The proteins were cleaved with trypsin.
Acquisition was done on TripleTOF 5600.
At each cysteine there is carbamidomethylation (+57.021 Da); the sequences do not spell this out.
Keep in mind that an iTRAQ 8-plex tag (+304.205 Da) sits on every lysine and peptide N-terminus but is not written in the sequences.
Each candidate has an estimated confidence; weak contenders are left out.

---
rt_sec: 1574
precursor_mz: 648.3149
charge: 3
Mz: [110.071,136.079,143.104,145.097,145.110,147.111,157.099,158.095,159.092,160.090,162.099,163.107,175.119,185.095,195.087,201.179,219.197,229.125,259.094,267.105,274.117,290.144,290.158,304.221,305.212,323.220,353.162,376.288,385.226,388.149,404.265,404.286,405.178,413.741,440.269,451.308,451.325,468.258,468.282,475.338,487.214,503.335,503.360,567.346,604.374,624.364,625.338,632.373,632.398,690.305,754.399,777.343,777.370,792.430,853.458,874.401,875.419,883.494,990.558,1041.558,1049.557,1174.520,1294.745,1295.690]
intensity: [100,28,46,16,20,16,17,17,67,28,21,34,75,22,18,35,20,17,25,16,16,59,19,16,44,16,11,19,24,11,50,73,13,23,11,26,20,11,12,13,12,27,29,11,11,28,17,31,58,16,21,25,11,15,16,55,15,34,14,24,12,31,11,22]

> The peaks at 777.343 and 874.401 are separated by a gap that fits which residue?
The match is proline (P): gap 97.058, residue mass 97.053.

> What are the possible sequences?
VVEHGGWPSWVDDR
Posterior probability: 0.99

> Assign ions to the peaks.
imm. H (110.07), y1 (175.12), b1 (404.29), imm. W (159.09), y2 (290.14), b3 (632.40), y7 (874.40), whole tag (305.21), b6 (883.49), y10 (1174.52), y6 (777.34), b4++ (385.23), b5++ (413.74), a1 (376.29), HG internal (195.09), y1-NH3 (158.10), SW internal (274.12), y3 (405.18), y4-NH3 (487.21), y3-NH3 (388.15)